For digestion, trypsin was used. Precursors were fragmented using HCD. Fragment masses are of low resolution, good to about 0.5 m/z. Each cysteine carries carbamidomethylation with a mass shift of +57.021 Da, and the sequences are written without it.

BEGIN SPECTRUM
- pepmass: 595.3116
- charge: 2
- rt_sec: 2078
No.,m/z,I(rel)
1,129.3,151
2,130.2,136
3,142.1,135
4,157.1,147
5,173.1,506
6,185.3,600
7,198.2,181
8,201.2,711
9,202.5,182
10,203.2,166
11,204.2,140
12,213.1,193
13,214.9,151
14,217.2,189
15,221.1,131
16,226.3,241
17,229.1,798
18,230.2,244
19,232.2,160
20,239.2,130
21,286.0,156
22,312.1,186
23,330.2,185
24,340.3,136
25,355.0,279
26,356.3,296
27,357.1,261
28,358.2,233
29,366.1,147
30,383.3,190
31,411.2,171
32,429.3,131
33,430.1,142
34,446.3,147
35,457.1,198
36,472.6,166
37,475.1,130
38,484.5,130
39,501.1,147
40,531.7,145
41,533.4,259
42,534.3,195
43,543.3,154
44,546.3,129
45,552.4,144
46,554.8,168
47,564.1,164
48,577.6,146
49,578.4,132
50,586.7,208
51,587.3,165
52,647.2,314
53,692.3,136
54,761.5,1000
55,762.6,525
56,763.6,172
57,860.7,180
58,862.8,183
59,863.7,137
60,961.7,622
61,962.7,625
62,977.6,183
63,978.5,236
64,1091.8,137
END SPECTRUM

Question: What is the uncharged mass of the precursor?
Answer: The calculation (m/z − 1.00728) × 2 returns 1188.609 Da.

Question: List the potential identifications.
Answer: VETVNNSLTGR (prob. 99%)

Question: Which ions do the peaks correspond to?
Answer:
mz,ion
232.2,y2+
446.3,y4+
533.4,y5+
647.2,y6+
761.5,y7+
860.7,y8+
961.7,y9+
229.1,b2+
330.2,b3+
429.3,b4+
543.3,b5+
157.1,y1-H2O+
312.1,b3-H2O+
411.2,b4-H2O+
201.2,a2+
586.7,prec-H2O++
762.6,y7+ iso1